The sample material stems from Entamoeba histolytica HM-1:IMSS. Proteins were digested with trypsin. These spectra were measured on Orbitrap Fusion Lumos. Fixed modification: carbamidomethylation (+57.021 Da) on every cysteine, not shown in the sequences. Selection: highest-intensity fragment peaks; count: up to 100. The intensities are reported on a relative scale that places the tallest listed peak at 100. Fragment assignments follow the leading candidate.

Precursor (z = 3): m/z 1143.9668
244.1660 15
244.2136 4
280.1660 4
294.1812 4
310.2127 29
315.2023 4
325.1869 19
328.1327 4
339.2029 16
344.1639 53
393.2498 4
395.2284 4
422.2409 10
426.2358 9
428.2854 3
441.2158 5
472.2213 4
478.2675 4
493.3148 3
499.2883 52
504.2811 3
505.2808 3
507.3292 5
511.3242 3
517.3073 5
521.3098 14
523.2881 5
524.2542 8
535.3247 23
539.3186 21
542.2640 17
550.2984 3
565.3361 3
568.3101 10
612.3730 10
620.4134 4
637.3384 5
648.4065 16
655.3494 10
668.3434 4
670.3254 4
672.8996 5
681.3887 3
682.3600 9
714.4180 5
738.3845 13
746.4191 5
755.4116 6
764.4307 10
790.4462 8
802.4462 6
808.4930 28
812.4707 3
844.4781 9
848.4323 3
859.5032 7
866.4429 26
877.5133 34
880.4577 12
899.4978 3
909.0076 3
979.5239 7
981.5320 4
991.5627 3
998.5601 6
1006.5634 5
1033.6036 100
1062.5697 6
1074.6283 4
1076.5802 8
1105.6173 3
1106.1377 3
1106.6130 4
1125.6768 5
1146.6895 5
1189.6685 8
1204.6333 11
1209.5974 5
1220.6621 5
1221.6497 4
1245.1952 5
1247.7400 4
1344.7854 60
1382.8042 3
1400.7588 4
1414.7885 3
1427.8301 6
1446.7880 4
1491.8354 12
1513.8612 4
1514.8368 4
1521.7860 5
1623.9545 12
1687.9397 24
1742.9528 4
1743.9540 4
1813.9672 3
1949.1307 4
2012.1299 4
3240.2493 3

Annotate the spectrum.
[(244.1660, "y2"), (310.2127, "int. PVL"), (315.2023, "y3"), (325.1869, "int. QPV"), (339.2029, "int. LPQ"), (344.1639, "int. PVM(ox)"), (395.2284, "int. PTPV"), (422.2409, "int. PVQP"), (426.2358, "b4"), (441.2158, "int. PVM(ox)P"), (472.2213, "int. QPVM(ox)"), (499.2883, "y5"), (511.3242, "a5"), (517.3073, "y10^2"), (521.3098, "b5-H2O"), (523.2881, "int. PTPVQ"), (535.3247, "int. PVLPQ"), (539.3186, "b5"), (542.2640, "int. PVM(ox)PT"), (565.3361, "y11-NH3^2"), (612.3730, "y6"), (648.4065, "int. PVLPQI"), (655.3494, "int. PVM(ox)PTI"), (668.3434, "int. PVQPVM(ox)"), (672.8996, "y13^2"), (682.3600, "int. PQIPVM(ox)"), (714.4180, "y14-CH4SO^2"), (746.4191, "y14^2"), (764.4307, "b7"), (808.4930, "y8"), (844.4781, "y16^2"), (859.5032, "b8-H2O"), (877.5133, "b8"), (899.4978, "y17-H2O^2"), (1006.5634, "y19^2"), (1033.6036, "y10"), (1105.6173, "y21^2"), (1146.6895, "y11"), (1220.6621, "b11"), (1247.7400, "y12"), (1344.7854, "y13"), (1400.7588, "b13-H2O"), (1427.8301, "y14-CH4SO"), (1491.8354, "y14"), (1623.9545, "y16-CH4SO"), (1687.9397, "y16"), (1742.9528, "b16"), (1743.9540, "b16 M+1"), (2012.1299, "y19")]

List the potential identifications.
TQPVLPQIPVM(ox)PTPVQPVM(ox)PTIPQPVLPSAPK
Assignment confidence: 0.99
Other candidates: none

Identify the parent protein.
WD domain containing protein (EHI_103410, A0A8U0WQ03), residues 769 to 800.